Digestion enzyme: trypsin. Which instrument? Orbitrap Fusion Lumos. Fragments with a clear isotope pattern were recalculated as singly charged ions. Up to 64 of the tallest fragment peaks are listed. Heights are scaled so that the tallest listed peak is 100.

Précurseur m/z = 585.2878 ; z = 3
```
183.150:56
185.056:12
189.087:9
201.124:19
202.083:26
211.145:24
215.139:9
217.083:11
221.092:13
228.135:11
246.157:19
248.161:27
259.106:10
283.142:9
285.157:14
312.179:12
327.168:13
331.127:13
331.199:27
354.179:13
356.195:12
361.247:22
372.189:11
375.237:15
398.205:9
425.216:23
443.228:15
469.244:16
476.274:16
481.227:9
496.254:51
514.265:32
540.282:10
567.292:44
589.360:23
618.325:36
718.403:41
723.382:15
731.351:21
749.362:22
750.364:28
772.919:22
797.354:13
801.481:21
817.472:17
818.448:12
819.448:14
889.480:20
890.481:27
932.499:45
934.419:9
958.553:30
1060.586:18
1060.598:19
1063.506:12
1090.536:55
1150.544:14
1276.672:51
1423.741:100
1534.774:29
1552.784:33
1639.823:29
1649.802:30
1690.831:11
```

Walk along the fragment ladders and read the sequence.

The precursor ion at m/z 585.2878 carries charge 3+, so its neutral mass is 1752.842 Da.

The y ladder begins at 19.018 (water plus a proton) and is read from the C-terminus:
y2 248.161: +229.143 = tentatively K + T, order unknown
y3 361.247: +113.086 = L/I
y4 476.274: +115.027 = D
y5 589.360: +113.086 = L/I
y6 718.403: +129.043 = E
y7 817.472: +99.069 = V
y8 932.499: +115.027 = D
y9 1060.586: +128.087 = K
y11 1276.672: +216.086 = tentatively C + L/I, or D + T, or E + S, order unknown
y12 1423.741: +147.069 = F
y13 1552.784: +129.043 = E
y14 1639.823: +87.039 = S
From the end of the y ladder to the whole peptide (MH+): 114.03 = N

b ladder, read from the N-terminal end, beginning with a proton (1.007):
b2 202.083: +201.076 = tentatively N + S, order unknown
b3 331.127: +129.044 = E

Together the steps give NSEF[216.086 Da]KDVELDL[229.143 Da], with each open stretch written as its mass. L = Leu or Ile.

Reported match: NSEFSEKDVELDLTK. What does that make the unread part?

- SE: calculated 216.075, observed 216.086
- TK: calculated 229.143, observed 229.143
Whole peptide: calculated 1752.842 Da, measured 1752.842.

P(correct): 0.99
Peak labels:
1423.741: y12
1276.672: y11
932.499: y8
718.403: y6
1552.784: y13
1534.774: y13-H2O
1639.823: y14
248.161: y2
202.083: b2
589.360: y5
361.247: y3
1060.586: y9
817.472: y7
476.274: y4
331.127: b3
185.056: b2-NH3